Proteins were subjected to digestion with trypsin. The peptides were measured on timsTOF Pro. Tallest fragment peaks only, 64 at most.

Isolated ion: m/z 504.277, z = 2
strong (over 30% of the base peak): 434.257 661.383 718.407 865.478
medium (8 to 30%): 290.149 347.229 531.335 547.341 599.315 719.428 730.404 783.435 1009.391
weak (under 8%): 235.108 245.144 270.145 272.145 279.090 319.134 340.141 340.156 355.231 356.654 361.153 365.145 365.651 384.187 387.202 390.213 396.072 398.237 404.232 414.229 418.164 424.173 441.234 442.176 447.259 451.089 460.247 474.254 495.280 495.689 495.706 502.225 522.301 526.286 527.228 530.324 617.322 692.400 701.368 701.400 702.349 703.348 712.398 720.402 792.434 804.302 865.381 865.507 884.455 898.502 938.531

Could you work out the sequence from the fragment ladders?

Neutral precursor mass: 1006.539 Da, from m/z 504.277 at charge 2+.

The y ladder begins at 19.018 (water plus a proton) and is read from the C-terminus:
y? 347.229: +328.211 = a gap of unknown composition
y? 434.257: +87.028 = S
y? 547.341: +113.084 = L/I
y? 661.383: +114.042 = N
y? 718.407: +57.024 = G
y? 865.478: +147.071 = F
What remains between the final y ion and the whole peptide (MH+)? 142.07 = perhaps A + A

What the steps support is (142.07 Da)FGNLS(328.211 Da); they leave the rest open. L is written for L/I.

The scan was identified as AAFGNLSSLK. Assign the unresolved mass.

The gap of 142.07 is AA, calculated 142.074.
The gap of 328.211 is SLK, calculated 328.211.
Peptide mass: 1006.545 Da (calculated).

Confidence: near certain, 99%
Annotation:
347.23 y3+
434.26 y4+
547.34 y5+
661.38 y6+
718.41 y7+
865.48 y8+
290.15 b3+
530.32 y5-NH3+
460.25 y9-NH3++
272.15 b3-H2O+
495.28 parent-H2O++